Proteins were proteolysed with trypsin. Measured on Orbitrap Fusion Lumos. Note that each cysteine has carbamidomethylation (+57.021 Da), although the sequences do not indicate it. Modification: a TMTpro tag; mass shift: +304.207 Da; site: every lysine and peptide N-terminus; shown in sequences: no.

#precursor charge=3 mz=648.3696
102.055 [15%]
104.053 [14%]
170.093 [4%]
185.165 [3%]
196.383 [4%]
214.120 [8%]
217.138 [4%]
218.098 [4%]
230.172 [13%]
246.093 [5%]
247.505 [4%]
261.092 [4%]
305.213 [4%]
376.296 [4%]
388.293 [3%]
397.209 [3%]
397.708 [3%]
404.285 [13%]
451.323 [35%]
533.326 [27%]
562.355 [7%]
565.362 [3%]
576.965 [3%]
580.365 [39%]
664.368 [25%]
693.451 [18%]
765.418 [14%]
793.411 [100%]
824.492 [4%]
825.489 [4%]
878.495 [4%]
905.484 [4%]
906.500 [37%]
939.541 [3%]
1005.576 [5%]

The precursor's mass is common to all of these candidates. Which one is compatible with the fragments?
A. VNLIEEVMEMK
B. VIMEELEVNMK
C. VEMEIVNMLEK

Select C (VEMEIVNMLEK). A count of matched b and y ions gives 2 for A, 3 for B and 10 for C.

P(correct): 0.99
Labelled peaks: 793.411 b4 | 580.365 y2 | 906.500 b5 | 451.323 y1 | 533.326 b2 | 664.368 b3 | 693.451 y3 | 102.055 imm(E) | 104.053 imm(M) | 765.418 a4 | 404.285 b1 | 214.120 internal VN | 562.355 y2-H2O | 1005.576 b6 | 246.093 internal NM | 218.098 internal NM-CO | 261.092 internal EM | 824.492 y4